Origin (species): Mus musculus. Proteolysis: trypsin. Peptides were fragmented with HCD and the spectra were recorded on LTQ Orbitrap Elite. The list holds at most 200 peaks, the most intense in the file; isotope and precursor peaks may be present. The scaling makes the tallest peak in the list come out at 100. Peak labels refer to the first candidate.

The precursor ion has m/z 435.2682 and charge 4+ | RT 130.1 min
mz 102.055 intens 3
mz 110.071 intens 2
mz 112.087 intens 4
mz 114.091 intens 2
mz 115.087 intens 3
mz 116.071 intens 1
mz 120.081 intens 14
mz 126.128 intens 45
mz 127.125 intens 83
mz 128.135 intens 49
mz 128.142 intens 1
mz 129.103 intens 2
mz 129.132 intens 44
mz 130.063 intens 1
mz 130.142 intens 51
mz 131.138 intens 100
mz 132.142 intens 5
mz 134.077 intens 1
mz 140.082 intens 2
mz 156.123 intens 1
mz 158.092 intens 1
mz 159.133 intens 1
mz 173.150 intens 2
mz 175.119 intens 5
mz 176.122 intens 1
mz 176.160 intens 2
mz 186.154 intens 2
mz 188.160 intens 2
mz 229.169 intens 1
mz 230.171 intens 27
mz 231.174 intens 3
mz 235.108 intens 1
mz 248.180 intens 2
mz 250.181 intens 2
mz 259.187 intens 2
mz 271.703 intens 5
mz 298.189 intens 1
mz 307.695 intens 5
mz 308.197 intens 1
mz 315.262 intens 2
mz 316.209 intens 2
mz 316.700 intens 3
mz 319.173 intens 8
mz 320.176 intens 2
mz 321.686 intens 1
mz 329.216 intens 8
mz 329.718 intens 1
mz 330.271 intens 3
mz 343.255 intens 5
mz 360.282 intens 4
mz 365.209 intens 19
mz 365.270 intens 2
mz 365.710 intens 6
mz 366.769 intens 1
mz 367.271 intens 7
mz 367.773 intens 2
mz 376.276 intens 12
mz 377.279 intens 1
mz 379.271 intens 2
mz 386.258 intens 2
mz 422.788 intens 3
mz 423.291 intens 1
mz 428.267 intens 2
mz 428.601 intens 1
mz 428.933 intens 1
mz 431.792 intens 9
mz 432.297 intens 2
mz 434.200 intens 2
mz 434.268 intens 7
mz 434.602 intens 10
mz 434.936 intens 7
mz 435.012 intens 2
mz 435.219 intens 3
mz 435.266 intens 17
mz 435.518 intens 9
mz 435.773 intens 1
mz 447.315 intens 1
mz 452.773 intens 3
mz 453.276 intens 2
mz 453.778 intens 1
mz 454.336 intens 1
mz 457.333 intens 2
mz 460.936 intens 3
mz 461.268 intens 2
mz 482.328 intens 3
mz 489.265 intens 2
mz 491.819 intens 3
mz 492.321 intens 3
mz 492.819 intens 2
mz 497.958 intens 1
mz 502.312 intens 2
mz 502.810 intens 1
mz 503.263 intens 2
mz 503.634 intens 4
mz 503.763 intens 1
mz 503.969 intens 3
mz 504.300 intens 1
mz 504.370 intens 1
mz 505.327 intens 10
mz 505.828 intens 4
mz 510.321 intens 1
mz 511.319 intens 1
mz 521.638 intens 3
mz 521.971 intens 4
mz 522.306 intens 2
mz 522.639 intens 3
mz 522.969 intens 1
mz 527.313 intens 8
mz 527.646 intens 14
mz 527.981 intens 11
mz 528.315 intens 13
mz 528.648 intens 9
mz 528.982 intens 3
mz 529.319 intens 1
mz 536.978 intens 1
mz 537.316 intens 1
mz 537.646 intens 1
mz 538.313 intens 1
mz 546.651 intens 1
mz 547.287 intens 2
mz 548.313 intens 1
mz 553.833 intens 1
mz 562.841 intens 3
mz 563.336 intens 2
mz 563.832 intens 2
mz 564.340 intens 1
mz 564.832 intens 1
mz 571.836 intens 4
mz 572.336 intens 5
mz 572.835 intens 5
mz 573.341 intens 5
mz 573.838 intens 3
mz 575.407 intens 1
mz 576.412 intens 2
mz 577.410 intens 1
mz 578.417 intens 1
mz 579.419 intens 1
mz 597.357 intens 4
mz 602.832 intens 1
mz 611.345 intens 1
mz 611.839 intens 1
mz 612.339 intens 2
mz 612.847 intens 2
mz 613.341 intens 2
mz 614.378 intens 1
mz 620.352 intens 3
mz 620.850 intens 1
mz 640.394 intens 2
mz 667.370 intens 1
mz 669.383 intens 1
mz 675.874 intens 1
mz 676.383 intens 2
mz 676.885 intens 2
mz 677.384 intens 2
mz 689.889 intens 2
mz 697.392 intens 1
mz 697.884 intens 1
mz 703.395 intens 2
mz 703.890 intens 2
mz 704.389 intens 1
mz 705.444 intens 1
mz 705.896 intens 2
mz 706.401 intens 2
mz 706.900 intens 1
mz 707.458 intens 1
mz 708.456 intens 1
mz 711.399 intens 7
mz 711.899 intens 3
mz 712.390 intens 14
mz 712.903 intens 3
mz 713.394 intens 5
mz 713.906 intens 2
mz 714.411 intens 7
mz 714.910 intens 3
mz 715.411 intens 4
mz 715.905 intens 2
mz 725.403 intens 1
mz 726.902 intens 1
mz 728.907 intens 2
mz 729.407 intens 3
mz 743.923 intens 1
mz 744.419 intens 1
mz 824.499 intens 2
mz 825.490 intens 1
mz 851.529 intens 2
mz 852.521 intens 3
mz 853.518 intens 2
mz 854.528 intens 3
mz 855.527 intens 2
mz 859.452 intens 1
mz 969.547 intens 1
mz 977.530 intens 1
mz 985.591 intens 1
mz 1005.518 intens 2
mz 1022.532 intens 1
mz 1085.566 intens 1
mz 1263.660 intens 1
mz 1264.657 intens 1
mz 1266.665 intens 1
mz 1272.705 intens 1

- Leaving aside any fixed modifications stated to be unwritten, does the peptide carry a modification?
  Yes, the peptide has a TMT 6/10/11-plex tag on the N-terminus, a TMT 6/10/11-plex tag on K7 and a TMT 6/10/11-plex tag on K8.

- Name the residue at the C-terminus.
  It is lysine (K).

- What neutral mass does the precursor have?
  Taking the proton mass 1.00728 off the m/z and then multiplying by 4 gives 1737.044 Da.

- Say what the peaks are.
  376.276 y_1 +K[TMT6plex], 367.271 y_2^2 +K[TMT6plex], 431.792 y_3^2 +E, 505.327 y_4^2 +F, 562.841 y_5^2 +D, 620.352 y_6^2 +D, 343.255 b_1 +[TMT6plex]-L, 250.181 b_2^2 +R, 614.378 b_3 +D, 307.695 b_3^2, 729.407 b_4 +D, 365.209 b_4^2, 1005.518 b_6 +FE, 503.263 b_6^2, 422.788 y_3-H2O^2, 553.833 y_5-H2O^2, 611.345 y_6-H2O^2, 611.839 y_6-NH3^2, 689.889 y_7-NH3^2, 482.328 b_2-NH3, 597.357 b_3-NH3, 711.399 b_4-H2O, 712.390 b_4-NH3, 859.452 b_5-NH3, 315.262 a_1, 977.530 a_6, 435.266 precursor^4, 102.055 E immonium, 112.087 R-NH3 immonium, 120.081 F immonium, 230.171 tag ion, 126.128 reporter ion, 127.125 reporter ion, 128.135 reporter ion, 128.142 reporter ion, 129.132 reporter ion, 130.142 reporter ion, 131.138 reporter ion, 132.142 reporter ion iso1, 231.174 tag ion iso1, 308.197 b_3^2 iso1, 365.710 b_4^2 iso1, 367.773 y_2^2 iso1, 377.279 y_1 iso1, 423.291 y_3-H2O^2 iso1, 432.297 y_3^2 iso1, 435.518 precursor^4 iso1, 435.773 precursor^4 iso2, 503.763 b_6^2 iso1, 505.828 y_4^2 iso1, 620.850 y_6^2 iso1, 713.394 b_4-NH3 iso1

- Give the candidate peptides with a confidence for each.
  [TMT6plex]-LRDDFEK[TMT6plex]K[TMT6plex]
How sure: confident, 99%
Other possibilities: none close

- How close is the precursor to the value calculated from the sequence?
  The mass error is +2.5 ppm, as the calculated m/z is 435.2671.

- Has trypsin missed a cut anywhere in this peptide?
  Cleavage was missed after R2 and K7, for a total of 2.

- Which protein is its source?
  Thyroid hormone receptor-associated protein 3 (Thrap3, Q569Z6), residues 411 to 418.

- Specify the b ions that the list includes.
  b1, b2, b3, b4 and b6.